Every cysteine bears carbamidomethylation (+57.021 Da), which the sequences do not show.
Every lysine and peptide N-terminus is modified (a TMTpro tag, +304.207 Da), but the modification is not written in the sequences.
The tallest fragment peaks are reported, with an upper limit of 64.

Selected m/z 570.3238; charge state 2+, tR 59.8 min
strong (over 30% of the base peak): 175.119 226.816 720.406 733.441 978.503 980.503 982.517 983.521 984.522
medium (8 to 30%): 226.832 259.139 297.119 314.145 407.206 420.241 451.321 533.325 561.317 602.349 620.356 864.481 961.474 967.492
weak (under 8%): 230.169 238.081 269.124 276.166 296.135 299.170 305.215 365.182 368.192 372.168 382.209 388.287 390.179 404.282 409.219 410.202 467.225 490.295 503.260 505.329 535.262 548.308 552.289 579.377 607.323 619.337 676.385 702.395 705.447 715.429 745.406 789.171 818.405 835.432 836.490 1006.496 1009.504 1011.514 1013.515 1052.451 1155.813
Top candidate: DLSLMTR (99%)
Modifications: only the fixed ones
Molecular formula: C42[13C]7H87N11[15N]2O15S
Calculated mass: 1138.6341 Da
Intensity explained: 38%
Bonds covered: 6 of 6
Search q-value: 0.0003
Protein: General secretion pathway protein F (Bd1595, Q6MMN1)
Organism: Bdellovibrio bacteriovorus
Measured neutral mass: 1138.633 Da
Order taken from the database: none
Fragment annotation: y1 at 175.119, y2 at 276.166, y3 at 407.206, y5 at 607.323, y6 at 720.406, b1 at 420.241, b2 at 533.325, b3 at 620.356, b4 at 733.441, b5 at 864.481, y2-NH3 at 259.139, y3-NH3 at 390.179, y4-NH3 at 503.260, y6-H2O at 702.395, b3-H2O at 602.349, b4-H2O at 715.429, a2 at 505.329, a4 at 705.447, a5 at 836.490, prec-H2O++ at 561.317, cleaved tag at 305.215

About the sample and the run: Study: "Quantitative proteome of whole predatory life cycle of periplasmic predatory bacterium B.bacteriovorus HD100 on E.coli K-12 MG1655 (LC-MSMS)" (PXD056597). In terms of species, the sample is from Bdellovibrio bacteriovorus HD100. Sample details: strain: HD100 and K-12 MG1655; material: cell pellet; genotype: wild type; medium: Ca/HEPES buffer. enzyme=trypsin. Spectrometer: Orbitrap Fusion Lumos.